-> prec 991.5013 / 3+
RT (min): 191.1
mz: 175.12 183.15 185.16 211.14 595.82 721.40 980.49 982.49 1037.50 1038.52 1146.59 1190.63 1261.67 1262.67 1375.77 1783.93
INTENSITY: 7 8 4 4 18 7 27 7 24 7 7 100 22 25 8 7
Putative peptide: IVGHATQSQDPSEFTLAPIGAMTNLFAR (0.60)
Precursor neutral mass: 2971.482 Da
Interpreted peaks: y1 175.12 | internal PI-CO 183.15 | a2 185.16 | internal PI 211.14 | y11++ 595.82 | y6 721.40 | y9 980.49 | b10 1037.50 | y11 1190.63 | y12 1261.67 | y12 isotope 1262.67

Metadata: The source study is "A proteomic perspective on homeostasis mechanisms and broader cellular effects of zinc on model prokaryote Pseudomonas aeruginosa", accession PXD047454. The biological material was derived from Pseudomonas aeruginosa PAO1. Proteomic study of how zinc availability affects Pseudomonas aeruginosa, comparing cultures grown in M9 minimal medium with or without 14.2 µM added Zn2+. Strain MPAO1 and a cntM knockout unable to make the zinc-complexing metabolite pseudopaline were used, with biological triplicates analysed by both DDA and DIA. Experimental condition: material: cells; medium: M9 minimal medium; time: 16 h (mid-log phase). The enzyme used for digestion was trypsin. Instrument for these spectra: Q Exactive.